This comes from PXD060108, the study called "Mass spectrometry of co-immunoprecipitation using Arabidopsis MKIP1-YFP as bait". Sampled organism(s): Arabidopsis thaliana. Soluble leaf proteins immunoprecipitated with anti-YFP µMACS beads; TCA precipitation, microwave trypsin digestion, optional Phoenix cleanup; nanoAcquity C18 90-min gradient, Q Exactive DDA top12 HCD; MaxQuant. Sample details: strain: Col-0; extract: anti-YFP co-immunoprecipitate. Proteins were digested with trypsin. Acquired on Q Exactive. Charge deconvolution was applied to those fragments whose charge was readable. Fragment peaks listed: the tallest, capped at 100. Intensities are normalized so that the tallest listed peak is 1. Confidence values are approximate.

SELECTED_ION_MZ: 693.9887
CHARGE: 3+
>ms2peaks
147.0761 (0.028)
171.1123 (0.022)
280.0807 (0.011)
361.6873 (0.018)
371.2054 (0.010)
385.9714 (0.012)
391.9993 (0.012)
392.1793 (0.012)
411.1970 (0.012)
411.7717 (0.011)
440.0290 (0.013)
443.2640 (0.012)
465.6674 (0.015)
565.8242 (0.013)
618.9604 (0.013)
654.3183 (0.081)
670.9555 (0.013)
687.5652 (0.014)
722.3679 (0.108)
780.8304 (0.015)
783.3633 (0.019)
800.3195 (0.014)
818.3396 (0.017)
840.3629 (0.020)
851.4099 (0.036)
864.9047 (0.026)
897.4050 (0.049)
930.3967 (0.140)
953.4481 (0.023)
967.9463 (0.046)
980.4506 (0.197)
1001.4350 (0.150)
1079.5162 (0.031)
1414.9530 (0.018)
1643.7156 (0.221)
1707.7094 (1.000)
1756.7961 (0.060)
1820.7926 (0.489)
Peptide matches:
- VDRPADEM(+15.99)AVEEPTEIIGA + a sodium ion in place of a proton (+21.982 Da) (site open)	good, 90%
Observed mass: 2078.944 Da
Ions assigned:
m/z 147.0761: y2
m/z 722.3679: y7
m/z 851.4099: y8
m/z 980.4506: y9
m/z 1079.5162: y10
m/z 371.2054: b3
m/z 654.3183: b6
m/z 783.3633: b7
m/z 930.3967: b8
m/z 1001.4350: b9
m/z 1707.7094: b15
m/z 1820.7926: b16
m/z 1643.7156: b15-CH4SO
m/z 1756.7961: b16-CH4SO
m/z 171.1123: AV internal